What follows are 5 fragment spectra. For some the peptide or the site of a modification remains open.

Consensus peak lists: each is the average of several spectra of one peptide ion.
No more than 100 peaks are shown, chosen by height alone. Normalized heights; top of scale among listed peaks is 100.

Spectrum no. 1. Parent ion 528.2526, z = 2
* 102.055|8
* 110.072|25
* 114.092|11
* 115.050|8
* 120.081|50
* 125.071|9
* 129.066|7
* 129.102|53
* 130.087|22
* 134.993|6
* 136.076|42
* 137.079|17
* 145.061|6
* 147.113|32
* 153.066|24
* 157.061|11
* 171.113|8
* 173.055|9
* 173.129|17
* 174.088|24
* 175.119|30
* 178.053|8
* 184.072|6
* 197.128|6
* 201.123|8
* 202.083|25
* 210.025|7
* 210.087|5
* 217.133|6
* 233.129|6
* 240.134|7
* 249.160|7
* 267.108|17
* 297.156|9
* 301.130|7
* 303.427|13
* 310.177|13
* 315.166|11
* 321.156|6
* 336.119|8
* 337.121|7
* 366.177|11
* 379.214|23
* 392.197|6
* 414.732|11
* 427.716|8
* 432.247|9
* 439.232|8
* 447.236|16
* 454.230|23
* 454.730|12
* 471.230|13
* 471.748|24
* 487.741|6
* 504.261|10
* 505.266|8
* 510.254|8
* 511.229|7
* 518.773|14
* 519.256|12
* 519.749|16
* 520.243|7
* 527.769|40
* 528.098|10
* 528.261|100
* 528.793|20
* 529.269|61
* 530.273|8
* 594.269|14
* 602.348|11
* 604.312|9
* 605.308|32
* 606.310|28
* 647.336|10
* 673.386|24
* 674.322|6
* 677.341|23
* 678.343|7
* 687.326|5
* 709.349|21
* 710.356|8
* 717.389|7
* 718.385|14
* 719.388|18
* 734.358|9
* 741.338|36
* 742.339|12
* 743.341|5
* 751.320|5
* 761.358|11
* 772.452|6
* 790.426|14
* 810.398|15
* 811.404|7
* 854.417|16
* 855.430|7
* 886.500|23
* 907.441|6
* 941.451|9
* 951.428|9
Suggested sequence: NSLFM[Oxidation]HYK - high, 99%
Molecular formula: C48H70N12O13S | Monoisotopic mass: 1054.4906 Da | Bond coverage: 7 of 7
Peaks accounted for:
ion	m/z
y1	147.113
y2	310.177
y3	447.236
y4	594.269
y5	741.338
y6	854.417
y6++	427.716
y7	941.451
y7++	471.230
b2	202.083
b3	315.166
y1-H2O	129.102
y1-NH3	130.087
y4-CH4SO	530.273
y5-CH4SO	677.341
y6-CH4SO	790.426
y7-CH4SO++	439.232
b2-H2O	184.072
b3-H2O	297.156
a2	174.088
Imm-H	110.072
Imm-F	120.081
Imm-Y	136.076
y5-CH4SO 13C	678.343
y5 13C	742.339
y5 13C2	743.341
y6 13C	855.430

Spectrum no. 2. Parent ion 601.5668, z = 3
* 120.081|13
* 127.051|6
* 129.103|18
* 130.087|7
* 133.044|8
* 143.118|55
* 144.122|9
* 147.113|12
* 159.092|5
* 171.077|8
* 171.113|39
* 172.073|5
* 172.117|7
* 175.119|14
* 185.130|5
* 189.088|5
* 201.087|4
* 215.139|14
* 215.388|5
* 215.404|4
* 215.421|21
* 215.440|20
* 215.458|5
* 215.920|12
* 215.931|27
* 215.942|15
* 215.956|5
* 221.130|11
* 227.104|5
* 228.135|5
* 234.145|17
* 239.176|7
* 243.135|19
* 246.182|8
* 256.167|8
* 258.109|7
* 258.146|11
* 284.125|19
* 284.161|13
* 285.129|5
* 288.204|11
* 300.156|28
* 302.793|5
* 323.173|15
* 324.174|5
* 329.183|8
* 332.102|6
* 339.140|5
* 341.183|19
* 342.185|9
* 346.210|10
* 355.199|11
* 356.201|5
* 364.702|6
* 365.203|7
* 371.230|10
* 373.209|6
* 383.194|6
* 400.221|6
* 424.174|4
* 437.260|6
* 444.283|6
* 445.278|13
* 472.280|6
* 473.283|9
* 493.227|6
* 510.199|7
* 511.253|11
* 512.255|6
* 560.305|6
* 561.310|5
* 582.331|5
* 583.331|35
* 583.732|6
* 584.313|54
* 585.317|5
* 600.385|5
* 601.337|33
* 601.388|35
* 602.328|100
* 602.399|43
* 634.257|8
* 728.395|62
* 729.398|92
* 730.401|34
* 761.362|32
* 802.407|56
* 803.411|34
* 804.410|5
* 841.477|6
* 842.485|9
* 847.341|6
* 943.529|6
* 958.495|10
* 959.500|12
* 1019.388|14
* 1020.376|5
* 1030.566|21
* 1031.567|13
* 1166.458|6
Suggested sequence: NGC[Carbamidomethyl]GFTFGDGC[Carbamidomethyl]HGSDSK - fairly high, 90%
Molecular formula: C72H103N23O28S2 | Monoisotopic mass: 1801.6784 Da | Bond coverage: 9 of 16
Peaks accounted for:
ion	m/z
y1	147.113
y2	234.145
y5	493.227
y8	847.341
y8++	424.174
y10	1019.388
y10++	510.199
y11	1166.458
y11++	583.732
y12++	634.257
b2	172.073
b3	332.102
y1-H2O	129.103
y1-NH3	130.087
Imm-F	120.081
Imm-C(cam)	133.044
y10 13C	1020.376

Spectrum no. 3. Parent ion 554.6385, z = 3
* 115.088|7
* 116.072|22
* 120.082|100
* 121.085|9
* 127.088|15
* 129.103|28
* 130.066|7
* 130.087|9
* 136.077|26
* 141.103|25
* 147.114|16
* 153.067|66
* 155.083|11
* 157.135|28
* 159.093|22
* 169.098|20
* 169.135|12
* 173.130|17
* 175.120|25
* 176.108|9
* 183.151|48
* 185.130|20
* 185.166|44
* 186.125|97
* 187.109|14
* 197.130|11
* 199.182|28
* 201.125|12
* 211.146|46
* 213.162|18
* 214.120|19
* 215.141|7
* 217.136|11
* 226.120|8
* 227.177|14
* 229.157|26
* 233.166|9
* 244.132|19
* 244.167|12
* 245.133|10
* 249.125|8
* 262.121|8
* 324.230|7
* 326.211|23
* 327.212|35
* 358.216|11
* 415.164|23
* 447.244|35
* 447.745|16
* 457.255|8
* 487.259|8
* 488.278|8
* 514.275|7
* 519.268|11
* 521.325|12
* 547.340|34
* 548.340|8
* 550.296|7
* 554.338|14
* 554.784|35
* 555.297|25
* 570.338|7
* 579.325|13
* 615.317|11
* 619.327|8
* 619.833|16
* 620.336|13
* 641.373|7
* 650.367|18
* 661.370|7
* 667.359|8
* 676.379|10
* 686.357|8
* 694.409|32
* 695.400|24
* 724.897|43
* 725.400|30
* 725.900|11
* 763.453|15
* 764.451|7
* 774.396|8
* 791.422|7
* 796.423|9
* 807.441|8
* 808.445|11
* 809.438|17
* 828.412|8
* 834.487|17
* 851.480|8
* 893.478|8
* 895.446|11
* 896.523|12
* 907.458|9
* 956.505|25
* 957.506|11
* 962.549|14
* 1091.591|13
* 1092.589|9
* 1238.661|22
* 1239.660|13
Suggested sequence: NVPLFEQALEFARK - high, 99%
Molecular formula: C77H120N20O21 | Monoisotopic mass: 1660.8937 Da | Bond coverage: 10 of 13
Peaks accounted for:
ion	m/z
y1	147.114
y4	521.325
y5	650.367
y6	763.453
y7	834.487
y8	962.549
y9	1091.591
y10	1238.661
y10++	619.833
y11++	676.379
y12++	724.897
b2	214.120
y1-H2O	129.103
y1-NH3	130.087
a2	186.125
int(PLF)	358.216
int(PLFE)	487.259
int(PLFEQ)	615.317
int(PLFEQA)	686.357
Imm-F	120.082
Imm-F 13C	121.085
y10++ 13C	620.336
y12++ 13C	725.400
y12++ 13C2	725.900
y6 13C	764.451
y9 13C	1092.589
y10 13C	1239.660

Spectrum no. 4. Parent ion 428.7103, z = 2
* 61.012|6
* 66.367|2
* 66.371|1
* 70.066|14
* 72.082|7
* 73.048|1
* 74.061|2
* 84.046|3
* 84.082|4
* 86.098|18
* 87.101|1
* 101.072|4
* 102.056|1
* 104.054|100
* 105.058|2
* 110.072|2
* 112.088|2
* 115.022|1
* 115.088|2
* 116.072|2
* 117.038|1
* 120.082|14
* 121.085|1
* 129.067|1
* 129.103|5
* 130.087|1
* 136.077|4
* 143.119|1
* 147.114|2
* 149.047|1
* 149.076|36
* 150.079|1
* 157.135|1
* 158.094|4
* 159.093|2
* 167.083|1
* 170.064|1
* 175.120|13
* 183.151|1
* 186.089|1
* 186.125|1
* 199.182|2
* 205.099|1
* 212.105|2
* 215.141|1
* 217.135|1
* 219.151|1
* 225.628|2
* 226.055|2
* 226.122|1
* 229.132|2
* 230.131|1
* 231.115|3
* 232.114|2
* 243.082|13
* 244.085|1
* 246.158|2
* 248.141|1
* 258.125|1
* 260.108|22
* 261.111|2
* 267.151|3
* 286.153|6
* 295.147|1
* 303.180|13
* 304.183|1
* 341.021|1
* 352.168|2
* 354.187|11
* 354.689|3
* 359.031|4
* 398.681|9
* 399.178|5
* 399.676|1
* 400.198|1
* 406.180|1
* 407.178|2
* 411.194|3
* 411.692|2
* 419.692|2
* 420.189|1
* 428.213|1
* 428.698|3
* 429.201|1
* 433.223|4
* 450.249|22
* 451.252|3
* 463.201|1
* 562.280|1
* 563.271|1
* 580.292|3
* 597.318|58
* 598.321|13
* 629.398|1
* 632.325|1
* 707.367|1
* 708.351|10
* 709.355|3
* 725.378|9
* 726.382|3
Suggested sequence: MQFFGAR - high, 99%
Molecular formula: C39H57N11O9S | Monoisotopic mass: 855.4061 Da | Bond coverage: 6 of 6
Peaks accounted for:
ion	m/z
y1	175.120
y2	246.158
y3	303.180
y4	450.249
y4++	225.628
y5	597.318
y6	725.378
b2	260.108
b3	407.178
y1-NH3	158.094
y2-NH3	229.132
y3-NH3	286.153
y4-NH3	433.223
y5-NH3	580.292
y6-NH3	708.351
b2-NH3	243.082
a2	232.114
int(GA)	129.067
int(FG)	205.099
int(FF-CO)	267.151
int(FF)	295.147
int(FFG)	352.168
Imm-Q-NH3	84.046
Imm-Q	101.072
Imm-M	104.054
Imm-R-NH3	112.088
Imm-F	120.082
Imm-M 13C	105.058
Imm-F 13C	121.085
b2-NH3 13C	244.085
b2 13C	261.111
y3 13C	304.183
y4 13C	451.252
y5 13C	598.321
y6-NH3 13C	709.355
y6 13C	726.382

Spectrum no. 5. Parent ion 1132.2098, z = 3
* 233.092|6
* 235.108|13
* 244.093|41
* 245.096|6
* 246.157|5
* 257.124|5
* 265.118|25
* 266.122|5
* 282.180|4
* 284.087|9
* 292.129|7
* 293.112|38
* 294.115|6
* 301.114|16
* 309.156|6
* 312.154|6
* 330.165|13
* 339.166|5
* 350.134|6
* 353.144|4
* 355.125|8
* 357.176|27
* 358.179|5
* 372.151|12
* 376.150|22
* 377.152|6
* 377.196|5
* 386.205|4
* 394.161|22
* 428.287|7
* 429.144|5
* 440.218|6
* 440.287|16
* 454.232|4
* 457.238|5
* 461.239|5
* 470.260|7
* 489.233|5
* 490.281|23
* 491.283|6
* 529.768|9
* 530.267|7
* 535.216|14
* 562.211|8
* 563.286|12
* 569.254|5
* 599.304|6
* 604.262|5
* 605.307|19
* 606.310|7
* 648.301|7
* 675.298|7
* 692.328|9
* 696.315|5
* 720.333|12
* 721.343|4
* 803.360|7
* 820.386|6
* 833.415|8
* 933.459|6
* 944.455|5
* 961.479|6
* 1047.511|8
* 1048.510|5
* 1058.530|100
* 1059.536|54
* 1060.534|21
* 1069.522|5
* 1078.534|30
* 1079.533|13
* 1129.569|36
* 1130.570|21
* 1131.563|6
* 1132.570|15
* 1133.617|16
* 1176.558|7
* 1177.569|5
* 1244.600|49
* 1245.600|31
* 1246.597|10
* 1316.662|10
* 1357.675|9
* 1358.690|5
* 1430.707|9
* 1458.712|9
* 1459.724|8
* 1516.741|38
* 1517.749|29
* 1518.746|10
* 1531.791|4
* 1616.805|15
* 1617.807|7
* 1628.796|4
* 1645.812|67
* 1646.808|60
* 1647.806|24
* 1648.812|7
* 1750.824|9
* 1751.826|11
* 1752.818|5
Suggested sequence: NMDILHAM[Oxidation]KDALM[Oxidation]KYETIDAPQIDDLMAR - low, 50%; alternatively NM[Oxidation]DILHAM[Oxidation]KDALMKYETIDAPQIDDLMAR - very low, 25%; alternatively NM[Oxidation]DILHAMKDALM[Oxidation]KYETIDAPQIDDLMAR - very low, 20%
The peaks do not settle the modification site.
Peaks accounted for for the first candidate:
ion	m/z
y2	246.157
y3	377.196
y4	490.281
y5	605.307
y6	720.333
y7	833.415
y8	961.479
y9	1058.530
y9++	529.768
y10	1129.569
y11	1244.600
y12	1357.675
y13	1458.712
y15	1750.824
y8-NH3	944.455
int(TID-H2O)	312.154
int(TID)	330.165
int(QID)	357.176
int(YET-H2O)	376.150
int(YET)	394.161
int(PQID)	454.232
int(PQIDD)	569.254
int(QID) 13C	358.179
int(YET-H2O) 13C	377.152
y4 13C	491.283
y9++ 13C	530.267
y5 13C	606.310
y6 13C	721.343
y9 13C	1059.536
y9 13C2	1060.534
y10 13C	1130.570
y10 13C2	1131.563
y11 13C	1245.600
y11 13C2	1246.597
y12 13C	1358.690
y13 13C	1459.724
y15 13C	1751.826
y15 13C2	1752.818

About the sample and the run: Source organism: Escherichia coli. Peptide fragmentation: HCD.